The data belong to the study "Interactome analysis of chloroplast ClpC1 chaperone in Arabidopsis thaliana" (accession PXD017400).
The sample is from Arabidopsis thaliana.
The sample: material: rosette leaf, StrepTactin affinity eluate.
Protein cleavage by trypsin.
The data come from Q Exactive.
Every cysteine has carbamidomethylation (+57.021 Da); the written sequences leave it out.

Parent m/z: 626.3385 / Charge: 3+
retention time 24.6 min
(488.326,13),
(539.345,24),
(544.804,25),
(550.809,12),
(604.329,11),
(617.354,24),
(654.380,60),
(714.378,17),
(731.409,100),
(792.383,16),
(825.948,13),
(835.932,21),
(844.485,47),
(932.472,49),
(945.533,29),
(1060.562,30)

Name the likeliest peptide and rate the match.
1) (ac)-ALKALDYDTLNENVKK | high, 99%

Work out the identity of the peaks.
488.33 -> y4, 539.35 -> b5, 617.35 -> y5, 654.38 -> b6, 714.38 -> y6-NH3, 731.41 -> y6, 825.95 -> y14²⁺, 844.49 -> y7, 932.47 -> b8, 945.53 -> y8, 1060.56 -> y9

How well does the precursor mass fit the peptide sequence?
The calculated value is m/z 626.3387, and the resulting error is -0.3 ppm.

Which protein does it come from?
Glutamate--glyoxylate aminotransferase 1 (GGAT1, Q9LR30), residues 2 to 17.

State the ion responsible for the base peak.
That's y6 at m/z 731.409, in other words the last 6 residues (NENVKK), charge 1+.

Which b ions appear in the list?
b5, b6 and b8.